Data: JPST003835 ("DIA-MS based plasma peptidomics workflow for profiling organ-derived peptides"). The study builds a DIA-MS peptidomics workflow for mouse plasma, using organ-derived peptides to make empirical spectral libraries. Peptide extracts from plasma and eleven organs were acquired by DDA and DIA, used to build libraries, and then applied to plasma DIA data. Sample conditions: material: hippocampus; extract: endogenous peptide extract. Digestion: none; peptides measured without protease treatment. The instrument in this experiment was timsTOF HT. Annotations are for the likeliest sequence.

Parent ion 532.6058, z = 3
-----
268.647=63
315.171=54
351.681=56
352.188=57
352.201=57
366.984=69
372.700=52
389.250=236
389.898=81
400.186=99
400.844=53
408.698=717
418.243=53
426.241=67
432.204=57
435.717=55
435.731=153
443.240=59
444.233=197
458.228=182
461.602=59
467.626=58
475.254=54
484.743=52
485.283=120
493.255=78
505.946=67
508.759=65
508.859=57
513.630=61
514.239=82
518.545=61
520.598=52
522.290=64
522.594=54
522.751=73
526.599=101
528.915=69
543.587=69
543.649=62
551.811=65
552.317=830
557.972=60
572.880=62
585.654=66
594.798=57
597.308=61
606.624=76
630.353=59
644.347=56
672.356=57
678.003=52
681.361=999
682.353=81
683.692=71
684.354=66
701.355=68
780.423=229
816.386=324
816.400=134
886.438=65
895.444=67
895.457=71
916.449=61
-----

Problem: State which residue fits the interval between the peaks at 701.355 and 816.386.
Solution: Gap of 115.031 observed, consistent with residue mass 115.027 for aspartate (D).

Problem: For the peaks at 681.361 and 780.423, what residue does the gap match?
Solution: Gap: 99.062 | Match: valine (V) | Residue mass: 99.068

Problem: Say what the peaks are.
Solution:
389.250 y3
400.186 b7-NH3++
408.698 b7++
458.228 b8++
485.283 b4
514.239 b9-NH3++
522.751 b9++
526.599 parent-H2O+++
552.317 y4
681.361 y5
701.355 b6
780.423 y6
816.386 b7
895.457 y7

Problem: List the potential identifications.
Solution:
1. [+42.0106]-SRKASEDVEYTLR, 0.99

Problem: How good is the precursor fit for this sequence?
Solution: With a calculated m/z of 532.6056, the error comes to +0.3 ppm.